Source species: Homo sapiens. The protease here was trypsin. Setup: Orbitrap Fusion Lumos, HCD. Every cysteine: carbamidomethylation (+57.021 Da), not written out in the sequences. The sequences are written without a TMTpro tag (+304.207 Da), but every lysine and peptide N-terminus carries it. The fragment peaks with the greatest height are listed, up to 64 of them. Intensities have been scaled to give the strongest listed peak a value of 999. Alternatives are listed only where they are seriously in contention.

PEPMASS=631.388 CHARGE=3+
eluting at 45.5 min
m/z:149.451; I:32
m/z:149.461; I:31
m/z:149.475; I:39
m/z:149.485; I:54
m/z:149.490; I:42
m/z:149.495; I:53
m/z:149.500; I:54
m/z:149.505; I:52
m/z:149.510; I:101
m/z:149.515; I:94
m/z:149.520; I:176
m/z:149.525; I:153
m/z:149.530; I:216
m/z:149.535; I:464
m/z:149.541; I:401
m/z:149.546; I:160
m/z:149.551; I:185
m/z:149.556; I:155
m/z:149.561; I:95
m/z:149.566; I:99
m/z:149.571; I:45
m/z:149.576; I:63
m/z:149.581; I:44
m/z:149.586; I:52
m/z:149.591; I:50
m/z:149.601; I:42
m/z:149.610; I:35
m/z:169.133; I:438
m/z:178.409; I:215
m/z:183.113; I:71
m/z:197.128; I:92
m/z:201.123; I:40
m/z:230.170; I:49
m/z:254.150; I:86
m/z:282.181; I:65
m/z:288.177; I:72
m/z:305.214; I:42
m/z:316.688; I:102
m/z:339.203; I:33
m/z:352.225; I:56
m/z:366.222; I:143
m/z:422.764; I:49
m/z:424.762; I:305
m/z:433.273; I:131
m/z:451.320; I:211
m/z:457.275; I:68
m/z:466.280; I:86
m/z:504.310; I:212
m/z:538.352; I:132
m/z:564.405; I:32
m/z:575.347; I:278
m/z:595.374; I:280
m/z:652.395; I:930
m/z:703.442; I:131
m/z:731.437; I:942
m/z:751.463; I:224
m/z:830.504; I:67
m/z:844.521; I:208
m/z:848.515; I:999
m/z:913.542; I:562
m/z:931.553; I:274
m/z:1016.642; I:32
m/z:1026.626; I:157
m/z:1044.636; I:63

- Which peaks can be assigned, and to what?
  169.13 internal-PV-CO | 183.11 internal-IS-H2O | 197.13 internal-PV | 201.12 internal-IS | 254.15 internal-PVG | 305.21 whole tag | 424.76 y6^2+ | 433.27 b1 | 451.32 y1 | 504.31 b2 | 538.35 y2 | 575.35 b3 | 595.37 y3 | 652.40 y4 | 703.44 a5 | 731.44 b5 | 751.46 y5 | 830.50 y6-H2O | 844.52 b6 | 848.52 y6 | 913.54 b7-H2O | 931.55 b7 | 1016.64 a8 | 1026.63 b8-H2O | 1044.64 b8

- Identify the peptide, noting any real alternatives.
  QAAGVISLPVGGSK
Estimated confidence: 99%
Lower-ranked matches: none

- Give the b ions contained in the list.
  b1, b2, b3, b5, b6, b7 and b8.

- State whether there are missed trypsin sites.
  There are none.

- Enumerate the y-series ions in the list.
  y1, y2, y3, y4, y5 and y6.

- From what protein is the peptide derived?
  Putative RNA-binding protein 15B (RBM15B, Q8NDT2), residues 832 to 845.